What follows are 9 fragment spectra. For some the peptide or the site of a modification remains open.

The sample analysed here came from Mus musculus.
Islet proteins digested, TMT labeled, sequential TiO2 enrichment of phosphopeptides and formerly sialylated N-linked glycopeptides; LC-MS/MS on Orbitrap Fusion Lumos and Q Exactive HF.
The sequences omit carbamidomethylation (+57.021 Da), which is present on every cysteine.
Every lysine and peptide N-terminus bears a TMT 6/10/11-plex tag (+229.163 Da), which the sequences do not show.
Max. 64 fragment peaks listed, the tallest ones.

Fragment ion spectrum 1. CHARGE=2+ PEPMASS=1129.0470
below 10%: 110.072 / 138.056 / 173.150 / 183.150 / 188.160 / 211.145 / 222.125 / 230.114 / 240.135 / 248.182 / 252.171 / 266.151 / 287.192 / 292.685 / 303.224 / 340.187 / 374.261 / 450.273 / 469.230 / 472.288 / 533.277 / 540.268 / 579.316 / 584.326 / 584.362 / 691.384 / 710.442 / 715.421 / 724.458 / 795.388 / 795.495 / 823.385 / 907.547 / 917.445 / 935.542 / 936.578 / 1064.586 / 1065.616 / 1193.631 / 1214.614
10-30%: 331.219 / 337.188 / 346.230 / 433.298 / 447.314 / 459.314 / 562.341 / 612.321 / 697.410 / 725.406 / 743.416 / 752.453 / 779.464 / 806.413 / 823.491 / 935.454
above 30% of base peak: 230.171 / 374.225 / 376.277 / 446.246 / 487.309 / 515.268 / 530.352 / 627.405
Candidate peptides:
  TDS(ph)PLPLEEAST(ph)PPGK | 0.85
  TDS(ph)PLPLEEAS(ph)TPPGK | 0.10
Same sequence; the site is what is uncertain.
Identified fragments for the first candidate: 230.171 = whole tag; 303.224 = a1; 331.219 = b1; 340.187 = int. PLE; 376.277 = y1; 433.298 = y2; 446.246 = b2; 469.230 = int. PLEE; 515.268 = b3-H3PO4; 530.352 = y3; 540.268 = int. PLEEA; 612.321 = b4-H3PO4; 627.405 = y4; 710.442 = y5-H3PO4; 725.406 = b5-H3PO4; 795.388 = a5; 823.385 = b5; 935.542 = b7-H3PO4; 1064.586 = b8-H3PO4; 1193.631 = b9-H3PO4

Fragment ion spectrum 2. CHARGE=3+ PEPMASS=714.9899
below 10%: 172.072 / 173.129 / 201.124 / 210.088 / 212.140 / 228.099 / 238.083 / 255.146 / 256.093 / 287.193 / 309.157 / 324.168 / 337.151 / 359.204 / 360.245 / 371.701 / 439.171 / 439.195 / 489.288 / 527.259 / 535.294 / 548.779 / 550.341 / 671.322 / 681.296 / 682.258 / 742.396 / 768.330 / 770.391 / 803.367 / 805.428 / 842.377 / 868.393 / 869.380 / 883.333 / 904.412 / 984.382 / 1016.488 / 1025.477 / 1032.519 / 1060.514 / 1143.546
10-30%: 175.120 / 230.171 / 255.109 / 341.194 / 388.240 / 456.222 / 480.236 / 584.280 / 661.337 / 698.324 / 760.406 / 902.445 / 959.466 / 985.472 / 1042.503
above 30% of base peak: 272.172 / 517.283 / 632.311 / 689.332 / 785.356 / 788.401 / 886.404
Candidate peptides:
  GTEN(deam)GVNGTVTSNGADS(ph)PR | 0.99
Identified fragments: 172.072 = int. NG; 173.129 = int. TV-CO; 175.120 = y1; 201.124 = int. TV; 230.171 = whole tag; 255.146 = y2-NH3; 272.172 = y2; 287.193 = b1; 341.194 = y3-H3PO4; 360.245 = a2; 388.240 = b2; 439.171 = y3; 456.222 = y4-H3PO4; 489.288 = a3; 517.283 = b3; 527.259 = y5-H3PO4; 584.280 = y6-H3PO4; 632.311 = b4; 661.337 = a5; 671.322 = b5-H2O; 682.258 = y6; 689.332 = b5; 698.324 = y7-H3PO4; 760.406 = a6; 770.391 = b6-H2O; 785.356 = y8-H3PO4; 788.401 = b6; 883.333 = y8; 886.404 = y9-H3PO4; 902.445 = b7; 959.466 = b8; 984.382 = y9; 985.472 = y10-H3PO4; 1032.519 = a9; 1042.503 = b9-H2O; 1060.514 = b9; 1143.546 = y12-H3PO4

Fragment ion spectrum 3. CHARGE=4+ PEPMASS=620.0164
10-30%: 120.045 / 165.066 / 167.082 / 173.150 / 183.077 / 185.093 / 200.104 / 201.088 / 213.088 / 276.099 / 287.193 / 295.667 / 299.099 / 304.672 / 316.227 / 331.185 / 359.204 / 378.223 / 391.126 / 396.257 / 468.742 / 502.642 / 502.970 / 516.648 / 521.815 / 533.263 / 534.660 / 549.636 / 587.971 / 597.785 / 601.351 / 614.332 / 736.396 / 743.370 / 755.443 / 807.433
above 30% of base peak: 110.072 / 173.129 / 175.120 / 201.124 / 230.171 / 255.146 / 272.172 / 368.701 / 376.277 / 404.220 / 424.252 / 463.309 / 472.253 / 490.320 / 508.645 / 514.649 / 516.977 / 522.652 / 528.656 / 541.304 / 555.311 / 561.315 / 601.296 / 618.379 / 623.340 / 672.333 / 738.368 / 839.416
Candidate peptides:
  GHPSAGAEEEGGSDGS(ph)AAEAEPR | 0.75
  GHPSAGAEEEGGS(ph)DGSAAEAEPR | 0.25
Same sequence; the site is what is uncertain.
Identified fragments for the first candidate: 110.072 = imm. H; 175.120 = y1; 200.104 = int. AGA; 230.171 = whole tag; 255.146 = y2-NH3; 272.172 = y2; 287.193 = b1; 295.667 = b4-H2O²⁺; 304.672 = b4²⁺; 331.185 = b5-H2O²⁺; 368.701 = b6²⁺; 396.257 = a2; 404.220 = b7²⁺; 424.252 = b2; 468.742 = b8²⁺; 472.253 = y4; 533.263 = b9²⁺; 597.785 = b10²⁺; 601.296 = y5; 672.333 = y6; 736.396 = b6; 743.370 = y7; 807.433 = b7

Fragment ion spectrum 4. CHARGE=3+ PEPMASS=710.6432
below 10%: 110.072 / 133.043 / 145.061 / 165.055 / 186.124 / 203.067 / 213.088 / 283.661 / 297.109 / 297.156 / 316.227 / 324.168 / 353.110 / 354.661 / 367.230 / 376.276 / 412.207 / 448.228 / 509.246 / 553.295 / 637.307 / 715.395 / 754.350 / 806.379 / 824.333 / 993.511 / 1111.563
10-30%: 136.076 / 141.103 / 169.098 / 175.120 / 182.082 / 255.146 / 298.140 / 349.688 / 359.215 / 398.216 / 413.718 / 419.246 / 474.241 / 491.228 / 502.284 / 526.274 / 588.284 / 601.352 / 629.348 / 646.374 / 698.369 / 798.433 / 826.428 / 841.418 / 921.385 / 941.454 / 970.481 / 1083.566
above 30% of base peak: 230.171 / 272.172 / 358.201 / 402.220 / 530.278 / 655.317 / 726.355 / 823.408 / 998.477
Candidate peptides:
  GDQVS(ph)QN(deam)GLPAEQGS(ph)PR | 0.90
Identified fragments: 141.103 = int. PA-CO; 169.098 = int. PA; 175.120 = y1; 230.171 = whole tag; 255.146 = y2-NH3; 272.172 = y2; 298.140 = int. PAE; 398.216 = y4-H3PO4; 402.220 = b2; 412.207 = y8-H3PO4²⁺; 502.284 = a3; 526.274 = y5-H3PO4; 530.278 = b3; 601.352 = a4; 629.348 = b4; 655.317 = y6-H3PO4; 698.369 = b5-H3PO4; 726.355 = y7-H3PO4; 823.408 = y8-H3PO4; 824.333 = y7; 826.428 = b6-H3PO4; 921.385 = y8; 941.454 = b7-H3PO4; 993.511 = y10-H3PO4; 998.477 = b8-H3PO4; 1111.563 = b9-H3PO4

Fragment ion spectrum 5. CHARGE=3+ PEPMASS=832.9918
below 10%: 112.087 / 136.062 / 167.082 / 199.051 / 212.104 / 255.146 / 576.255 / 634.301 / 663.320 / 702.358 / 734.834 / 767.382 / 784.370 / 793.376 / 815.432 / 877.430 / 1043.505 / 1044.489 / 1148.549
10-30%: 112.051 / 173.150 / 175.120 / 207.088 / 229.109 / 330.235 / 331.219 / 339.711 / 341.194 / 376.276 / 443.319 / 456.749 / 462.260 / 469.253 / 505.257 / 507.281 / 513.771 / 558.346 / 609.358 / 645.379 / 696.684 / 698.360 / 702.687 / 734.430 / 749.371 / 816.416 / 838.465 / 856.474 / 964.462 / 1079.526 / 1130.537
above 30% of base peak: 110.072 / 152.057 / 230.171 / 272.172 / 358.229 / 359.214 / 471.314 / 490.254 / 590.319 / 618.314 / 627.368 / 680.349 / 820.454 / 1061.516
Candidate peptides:
  QLSSPNHS(ph)PS(ph)QS(ph)PNQS(ph)PR | 0.60
  QLSS(ph)PNHS(ph)PS(ph)QSPNQS(ph)PR | 0.20
  QLSS(ph)PNHS(ph)PSQS(ph)PNQS(ph)PR | 0.15
Same sequence; the site is what is uncertain.
Identified fragments for the first candidate: 110.072 = imm. H; 112.087 = imm. R-NH3; 175.120 = y1; 230.171 = whole tag; 255.146 = y2-NH3; 272.172 = y2; 330.235 = a1; 341.194 = y3-H3PO4; 358.229 = b1; 443.319 = a2; 469.253 = y4-H3PO4; 471.314 = b2; 558.346 = b3; 627.368 = b4-H2O; 645.379 = b4; 680.349 = y6-H3PO4; 838.465 = b6-H2O; 856.474 = b6

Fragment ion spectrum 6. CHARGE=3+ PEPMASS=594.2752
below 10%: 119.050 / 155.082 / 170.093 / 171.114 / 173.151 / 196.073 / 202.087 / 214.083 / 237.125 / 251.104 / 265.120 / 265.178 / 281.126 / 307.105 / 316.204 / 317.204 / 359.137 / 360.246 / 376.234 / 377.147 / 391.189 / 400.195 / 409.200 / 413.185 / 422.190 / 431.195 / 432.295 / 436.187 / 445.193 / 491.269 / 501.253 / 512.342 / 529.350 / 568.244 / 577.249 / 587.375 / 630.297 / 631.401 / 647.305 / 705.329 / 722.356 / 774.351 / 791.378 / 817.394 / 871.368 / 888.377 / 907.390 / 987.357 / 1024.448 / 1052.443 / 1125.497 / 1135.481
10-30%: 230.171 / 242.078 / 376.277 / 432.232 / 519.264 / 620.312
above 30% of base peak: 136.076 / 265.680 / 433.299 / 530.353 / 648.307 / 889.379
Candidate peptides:
  SDSEGS(ph)DYTPGK | 0.99
Identified fragments: 136.076 = imm. Y; 155.082 = int. PG; 230.171 = whole tag; 237.125 = int. YT-CO; 265.120 = int. YT; 265.680 = y3²⁺; 316.204 = y4²⁺; 317.204 = b1; 376.277 = y1; 432.232 = b2; 433.299 = y2; 491.269 = a3; 501.253 = b3-H2O; 512.342 = y3-H2O; 519.264 = b3; 530.353 = y3; 620.312 = a4; 630.297 = b4-H2O; 631.401 = y4; 648.307 = b4; 705.329 = b5; 774.351 = b6-H3PO4; 889.379 = b7-H3PO4; 987.357 = b7; 1052.443 = b8-H3PO4

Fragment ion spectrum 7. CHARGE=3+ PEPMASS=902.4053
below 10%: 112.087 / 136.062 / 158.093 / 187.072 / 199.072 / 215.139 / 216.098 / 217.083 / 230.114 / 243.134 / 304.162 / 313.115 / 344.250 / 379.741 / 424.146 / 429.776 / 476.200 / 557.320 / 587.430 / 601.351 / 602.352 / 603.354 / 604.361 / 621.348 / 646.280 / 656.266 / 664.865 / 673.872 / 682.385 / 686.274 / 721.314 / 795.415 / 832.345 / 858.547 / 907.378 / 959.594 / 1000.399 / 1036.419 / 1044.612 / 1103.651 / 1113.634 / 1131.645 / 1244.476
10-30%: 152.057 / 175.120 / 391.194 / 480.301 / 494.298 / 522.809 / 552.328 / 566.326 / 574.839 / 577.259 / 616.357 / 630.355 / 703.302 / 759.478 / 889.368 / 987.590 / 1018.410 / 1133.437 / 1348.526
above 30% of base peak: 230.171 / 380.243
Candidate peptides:
  KGDVEGSQSQDEGEGS(ph)GESER | 0.99
Identified fragments: 112.087 = imm. R-NH3; 158.093 = y1-NH3; 175.120 = y1; 187.072 = int. EG; 199.072 = int. ES-H2O; 216.098 = int. SQ; 217.083 = int. ES; 230.171 = whole tag; 304.162 = y2; 380.243 = b3²⁺; 391.194 = y3; 429.776 = b4²⁺; 494.298 = b5²⁺; 522.809 = b6²⁺; 557.320 = b7-H2O²⁺; 566.326 = b7²⁺; 577.259 = y5; 587.430 = b1; 621.348 = b8-H2O²⁺; 630.355 = b8²⁺; 646.280 = y6-H3PO4; 664.865 = b9-H2O²⁺; 673.872 = b9²⁺; 703.302 = y7-H3PO4; 759.478 = b3; 795.415 = b11²⁺; 832.345 = y8-H3PO4; 858.547 = b4; 889.368 = y9-H3PO4; 959.594 = a5; 987.590 = b5; 1018.410 = y10-H3PO4; 1044.612 = b6; 1103.651 = a7; 1113.634 = b7-H2O; 1131.645 = b7; 1133.437 = y11-H3PO4; 1348.526 = y13-H3PO4

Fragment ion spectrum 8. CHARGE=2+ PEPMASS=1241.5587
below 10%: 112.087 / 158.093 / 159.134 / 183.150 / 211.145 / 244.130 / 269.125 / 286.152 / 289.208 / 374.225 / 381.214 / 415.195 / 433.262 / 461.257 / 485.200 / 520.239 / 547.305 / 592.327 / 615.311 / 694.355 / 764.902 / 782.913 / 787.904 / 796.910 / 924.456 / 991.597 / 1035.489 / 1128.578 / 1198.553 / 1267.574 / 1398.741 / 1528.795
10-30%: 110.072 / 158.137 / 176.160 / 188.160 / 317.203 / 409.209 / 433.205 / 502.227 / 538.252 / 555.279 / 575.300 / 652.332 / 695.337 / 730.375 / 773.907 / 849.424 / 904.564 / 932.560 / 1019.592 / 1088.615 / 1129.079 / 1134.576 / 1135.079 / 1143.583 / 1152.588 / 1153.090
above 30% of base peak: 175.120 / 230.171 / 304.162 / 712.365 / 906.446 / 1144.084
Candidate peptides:
  SGSNKSS(ph)YEGHPLS(ph)EER | 0.95
Identified fragments: 110.072 = imm. H; 112.087 = imm. R-NH3; 158.093 = y1-NH3; 175.120 = y1; 183.150 = int. PL-CO; 211.145 = int. PL; 230.171 = whole tag; 286.152 = y2-H2O; 289.208 = a1; 304.162 = y2; 317.203 = b1; 374.225 = b2; 415.195 = y3-H2O; 433.205 = y3; 433.262 = a3; 461.257 = b3; 502.227 = y4-H3PO4; 547.305 = a4; 575.300 = b4; 615.311 = y5-H3PO4; 712.365 = y6-H3PO4; 787.904 = b11-H3PO4²⁺; 849.424 = y7-H3PO4; 904.564 = a5; 906.446 = y8-H3PO4; 932.560 = b5; 991.597 = a6; 1019.592 = b6; 1035.489 = y9-H3PO4; 1088.615 = b7-H3PO4; 1198.553 = y10-H3PO4

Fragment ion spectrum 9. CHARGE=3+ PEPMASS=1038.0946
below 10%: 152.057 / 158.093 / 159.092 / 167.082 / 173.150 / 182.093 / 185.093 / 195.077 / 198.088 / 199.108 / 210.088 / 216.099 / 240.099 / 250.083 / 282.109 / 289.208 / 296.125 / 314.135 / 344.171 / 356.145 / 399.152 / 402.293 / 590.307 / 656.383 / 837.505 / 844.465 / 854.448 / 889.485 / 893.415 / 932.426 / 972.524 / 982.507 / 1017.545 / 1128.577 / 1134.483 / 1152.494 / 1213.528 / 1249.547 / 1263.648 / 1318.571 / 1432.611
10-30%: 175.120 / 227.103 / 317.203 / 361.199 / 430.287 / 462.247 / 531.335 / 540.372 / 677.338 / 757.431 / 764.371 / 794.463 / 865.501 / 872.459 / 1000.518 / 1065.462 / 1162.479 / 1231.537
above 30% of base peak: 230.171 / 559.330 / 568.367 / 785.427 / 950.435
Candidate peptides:
  SLEPESQQSS(ph)AENS(ph)PSDGESSQTWR | 0.45
  SLEPESQQS(ph)SAENS(ph)PSDGESSQTWR | 0.45
Same sequence; the site is what is uncertain.
Identified fragments for the first candidate: 158.093 = y1-NH3; 159.092 = imm. W; 167.082 = int. PS-H2O; 175.120 = y1; 185.093 = int. PS; 198.088 = int. SQ-H2O; 199.108 = int. EP-CO; 216.099 = int. SQ; 227.103 = int. EP; 230.171 = whole tag; 289.208 = a1; 296.125 = int. PES-H2O; 314.135 = int. PES; 317.203 = b1; 344.171 = y2-NH3; 356.145 = int. EPE; 361.199 = y2; 402.293 = a2; 430.287 = b2; 462.247 = y3; 531.335 = a3; 559.330 = b3; 590.307 = y4; 656.383 = b4; 677.338 = y5; 757.431 = a5; 764.371 = y6; 785.427 = b5; 844.465 = a6; 854.448 = b6-H2O; 872.459 = b6; 893.415 = y7; 932.426 = y8-H2O; 950.435 = y8; 972.524 = a7; 982.507 = b7-H2O; 1000.518 = b7; 1065.462 = y9; 1128.577 = b8; 1134.483 = y10-H2O; 1152.494 = y10; 1231.537 = y11-H2O; 1249.547 = y11; 1318.571 = y12-H3PO4; 1432.611 = y13-H3PO4